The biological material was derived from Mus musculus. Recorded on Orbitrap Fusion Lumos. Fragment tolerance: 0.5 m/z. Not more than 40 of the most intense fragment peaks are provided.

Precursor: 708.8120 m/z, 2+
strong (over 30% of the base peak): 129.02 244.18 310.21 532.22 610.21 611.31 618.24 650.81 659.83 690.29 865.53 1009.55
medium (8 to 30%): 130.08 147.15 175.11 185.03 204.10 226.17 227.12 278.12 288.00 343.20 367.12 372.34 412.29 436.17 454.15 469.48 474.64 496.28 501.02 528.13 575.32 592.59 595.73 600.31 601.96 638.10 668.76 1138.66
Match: T[Phospho]PEGSPVHGSGPSK
Estimated confidence: 0.98
Other candidates: none found
Mods: phosphorylation on T1
Chemical formula: C56H90N17O24P
Calculated mass: 1415.6082 Da
Matched intensity: 38%
Bond coverage: 6 of 13
From protein: Adenomatous polyposis coli protein 2 (Apc2, Q9Z1K7)
Protein positions: 104-117
Protein's organism: Mus musculus
Residues the ladder does not order: G4-S5, P6-H8, G9-S13
Peak labels: 147.15 -> y1, 532.22 -> y6, 865.53 -> y9, 1009.55 -> y11, 1138.66 -> y12, 618.24 -> y13++, 496.28 -> y11-H2O++, 310.21 -> b3-H3PO4, 367.12 -> b4-H3PO4, 454.15 -> b5-H3PO4, 659.83 -> parent-H3PO4++